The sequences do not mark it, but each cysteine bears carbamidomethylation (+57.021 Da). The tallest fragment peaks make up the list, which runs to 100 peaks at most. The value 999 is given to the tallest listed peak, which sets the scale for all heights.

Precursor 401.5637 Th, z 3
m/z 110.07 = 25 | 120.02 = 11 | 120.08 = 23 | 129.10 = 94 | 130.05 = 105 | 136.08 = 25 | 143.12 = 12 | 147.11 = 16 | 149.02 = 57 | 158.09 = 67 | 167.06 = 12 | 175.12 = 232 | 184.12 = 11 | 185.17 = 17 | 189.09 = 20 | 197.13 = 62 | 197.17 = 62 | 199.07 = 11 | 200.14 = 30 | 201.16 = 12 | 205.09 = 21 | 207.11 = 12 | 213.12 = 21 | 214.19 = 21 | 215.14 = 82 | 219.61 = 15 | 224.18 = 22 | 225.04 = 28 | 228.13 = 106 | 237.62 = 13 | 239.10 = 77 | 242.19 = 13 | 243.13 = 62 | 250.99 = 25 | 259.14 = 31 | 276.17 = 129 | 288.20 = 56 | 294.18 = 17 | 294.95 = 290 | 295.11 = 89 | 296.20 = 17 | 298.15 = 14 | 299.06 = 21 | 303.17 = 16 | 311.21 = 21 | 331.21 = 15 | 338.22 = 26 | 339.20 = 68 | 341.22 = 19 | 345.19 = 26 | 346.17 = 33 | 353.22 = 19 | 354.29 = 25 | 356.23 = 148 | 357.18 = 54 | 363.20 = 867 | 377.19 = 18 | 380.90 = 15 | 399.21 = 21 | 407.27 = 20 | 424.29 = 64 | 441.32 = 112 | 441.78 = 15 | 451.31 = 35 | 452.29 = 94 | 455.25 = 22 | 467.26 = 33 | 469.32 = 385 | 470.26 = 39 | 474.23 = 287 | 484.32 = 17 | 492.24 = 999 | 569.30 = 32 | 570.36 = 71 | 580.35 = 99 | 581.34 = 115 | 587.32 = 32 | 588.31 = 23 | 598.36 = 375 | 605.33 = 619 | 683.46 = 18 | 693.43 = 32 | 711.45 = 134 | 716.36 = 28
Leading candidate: KLNLELESTR [secure, 99%]
Modified residues: none | Monoisotopic mass: 1201.6667 Da | Precursor error: +2.2 ppm | Matched intensity: 76% | Precursor neutral mass: 1201.669 Da
Explained peaks:
y1	175.12
y2	276.17
y3	363.20
y4	492.24
y5	605.33
y5(2+)	303.17
b2	242.19
b3	356.23
b4	469.32
b5	598.36
b6	711.45
y1-17	158.09
y2-17	259.14
y3-18	345.19
y3-17	346.17
y4-18	474.23
y4-18(2+)	237.62
y6-18	716.36
b2-18	224.18
b3-18	338.22
b3-17	339.20
b4-18	451.31
b4-17	452.29
b5-18	580.35
b5-17	581.34
b6-18	693.43
a2	214.19
a4	441.32
a5	570.36
internal ST	189.09
internal LN-28	200.14
internal LE-28	215.14
internal LN	228.13
internal LE	243.13
internal NLE	357.18
internal LNLE	470.26

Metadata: The sample was obtained from Homo sapiens. Protein cleavage by trypsin. Method used for fragmentation: HCD.